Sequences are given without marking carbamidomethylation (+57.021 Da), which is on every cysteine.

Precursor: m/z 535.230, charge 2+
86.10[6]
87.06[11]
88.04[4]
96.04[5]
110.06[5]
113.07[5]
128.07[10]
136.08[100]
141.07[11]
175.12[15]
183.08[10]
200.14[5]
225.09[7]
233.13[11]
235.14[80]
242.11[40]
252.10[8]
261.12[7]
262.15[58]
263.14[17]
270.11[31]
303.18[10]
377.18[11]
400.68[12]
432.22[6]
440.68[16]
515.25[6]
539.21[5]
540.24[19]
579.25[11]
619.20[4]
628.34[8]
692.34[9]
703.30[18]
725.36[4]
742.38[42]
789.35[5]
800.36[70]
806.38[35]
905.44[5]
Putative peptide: [Delta:H(2)C(2)]-ENPYYDSR
Certainty: 80%
Observed mass: 1068.445 Da
Assigned peaks:
- 136.08: imm(Y)
- 800.36: y6
- 262.15: y2
- 242.11: a2
- 270.11: b2
- 540.24: y4
- 703.30: y5
- 175.12: y1
- 400.68: y6++
- 233.13: internal PY-CO
- 87.06: imm(N)
- 377.18: y3
- 128.07: a1
- 252.10: b2-H2O
- 261.12: internal PY
- 539.21: internal PYYD
- 88.04: imm(D)

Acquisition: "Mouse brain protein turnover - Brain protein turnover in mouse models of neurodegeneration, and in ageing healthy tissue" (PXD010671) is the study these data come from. Derived from Mus musculus. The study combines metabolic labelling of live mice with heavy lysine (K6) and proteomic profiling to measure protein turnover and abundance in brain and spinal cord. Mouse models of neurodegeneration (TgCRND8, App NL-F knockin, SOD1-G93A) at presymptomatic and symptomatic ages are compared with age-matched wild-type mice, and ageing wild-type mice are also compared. Sample conditions: medium: heavy lysine (13C6-lysine) diet. The proteins were cleaved with trypsin. Spectra were recorded on Q Exactive using HCD fragmentation.